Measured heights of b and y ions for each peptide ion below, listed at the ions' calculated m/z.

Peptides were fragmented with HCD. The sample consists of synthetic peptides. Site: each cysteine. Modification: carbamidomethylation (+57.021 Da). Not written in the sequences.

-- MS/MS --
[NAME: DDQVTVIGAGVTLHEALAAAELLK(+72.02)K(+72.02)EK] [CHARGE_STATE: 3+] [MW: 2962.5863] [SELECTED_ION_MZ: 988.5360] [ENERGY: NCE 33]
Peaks
mz:147.113 int:1315 y1,
mz:231.061 int:3101 b2,
mz:276.155 int:1332 y2,
mz:359.120 int:10000 b3,
mz:458.188 int:3005 b4,
mz:476.271 int:4756 y3,
mz:559.236 int:1610 b5,
mz:658.304 int:768 b6,
mz:676.388 int:5259 y4,
mz:771.388 int:717 b7,
mz:789.472 int:2820 y5,
mz:847.970 int:1195 y14^2,
mz:902.556 int:1423 y6,
mz:955.036 int:497 y16^2,
mz:1031.598 int:1979 y7,
mz:1033.081 int:1364 y18^2,
mz:1068.599 int:696 y19^2,
mz:1097.110 int:2974 y20^2,
mz:1102.635 int:2096 y8,
mz:1153.652 int:4490 y21^2,
mz:1173.672 int:2617 y9,
mz:1203.186 int:1064 y22^2,
mz:1244.710 int:3796 y10,
mz:1253.710 int:3906 y23^2,
mz:1303.244 int:1193 y24^2,
mz:1357.794 int:1632 y11,
mz:1428.831 int:2162 y12,
mz:1557.873 int:2286 y13,
mz:1694.932 int:1943 y14,
mz:1909.064 int:654 y16

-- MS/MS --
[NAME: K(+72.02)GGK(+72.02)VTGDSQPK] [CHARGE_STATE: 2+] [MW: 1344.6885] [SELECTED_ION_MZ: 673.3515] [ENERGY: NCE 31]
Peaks
mz:147.113 int:3896 y1,
mz:244.166 int:8091 y2,
mz:258.145 int:4924 b2,
mz:315.166 int:4902 b3,
mz:366.680 int:326 y7^2,
mz:372.224 int:1188 y3,
mz:459.256 int:6787 y4,
mz:515.282 int:5264 b4,
mz:516.272 int:1830 y9^2,
mz:544.783 int:222 y10^2,
mz:573.293 int:210 y11^2,
mz:614.351 int:3479 b5,
mz:631.305 int:10000 y6,
mz:715.398 int:452 b6,
mz:732.352 int:7832 y7,
mz:831.421 int:5386 y8,
mz:887.447 int:1913 b8,
mz:974.479 int:100 b9,
mz:1031.537 int:1637 y9,
mz:1088.558 int:1123 y10,
mz:1145.580 int:3938 y11

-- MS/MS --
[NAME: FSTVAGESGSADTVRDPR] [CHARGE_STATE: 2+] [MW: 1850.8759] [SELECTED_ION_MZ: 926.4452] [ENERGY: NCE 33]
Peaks
mz:175.119 int:862 y1,
mz:235.108 int:43 b2,
mz:272.172 int:10000 y2,
mz:336.155 int:94 b3,
mz:387.199 int:37 y3,
mz:580.786 int:47 y11^2,
mz:743.416 int:237 y6,
mz:1016.512 int:61 y9,
mz:1073.533 int:43 y10,
mz:1109.475 int:57 b12,
mz:1160.565 int:56 y11,
mz:1346.630 int:163 y13,
mz:1417.667 int:74 y14,
mz:1465.692 int:122 b15,
mz:1580.719 int:6543 b16